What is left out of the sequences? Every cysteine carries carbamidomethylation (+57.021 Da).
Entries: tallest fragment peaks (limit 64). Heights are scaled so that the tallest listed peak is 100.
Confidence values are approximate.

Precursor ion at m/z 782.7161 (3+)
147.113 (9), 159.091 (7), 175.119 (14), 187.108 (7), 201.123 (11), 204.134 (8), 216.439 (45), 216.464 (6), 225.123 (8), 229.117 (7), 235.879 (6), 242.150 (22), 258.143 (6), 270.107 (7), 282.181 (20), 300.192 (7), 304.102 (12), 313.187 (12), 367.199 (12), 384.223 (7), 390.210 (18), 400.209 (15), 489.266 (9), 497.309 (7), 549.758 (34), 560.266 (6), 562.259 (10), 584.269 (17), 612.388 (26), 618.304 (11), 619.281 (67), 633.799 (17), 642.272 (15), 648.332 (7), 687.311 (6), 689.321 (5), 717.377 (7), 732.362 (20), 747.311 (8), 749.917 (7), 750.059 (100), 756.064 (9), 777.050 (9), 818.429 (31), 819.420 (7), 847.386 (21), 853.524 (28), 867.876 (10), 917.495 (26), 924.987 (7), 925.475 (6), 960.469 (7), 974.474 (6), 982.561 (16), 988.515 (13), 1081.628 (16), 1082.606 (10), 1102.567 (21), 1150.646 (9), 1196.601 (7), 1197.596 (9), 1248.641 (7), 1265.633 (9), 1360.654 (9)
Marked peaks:
159.091 → immonium W
175.119 → y1
242.150 → AGL internal
400.209 → b3
549.758 → b9++
584.269 → b10-H3PO4++
612.388 → y5
633.799 → b11-H3PO4++
747.311 → b12++
750.059 → precursor-H3PO4+++
777.050 → precursor-NH3+++
819.420 → y15-H3PO4++
853.524 → y8
867.876 → b15++
924.987 → y17-H3PO4++
982.561 → y9
1081.628 → y10
1150.646 → y11-H3PO4
1248.641 → y11
Peptide candidates:
1) GWRPNSREDS(+79.97)VEAGLPLQVR, probability 0.90
Modifications: phosphorylation on S10
Precursor mass error: -0.5 ppm
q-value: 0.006
Order not fixed by the main ion series: G1-R3, P4-D9, A13-L15, P16-V19

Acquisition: The sample is from Bos taurus. Experimental condition: material: anterior pituitary; time: 21 weeks of age. Cleaved with trypsin. The peptide ions were fragmented by HCD; the mass spectrometer was Q Exactive HF.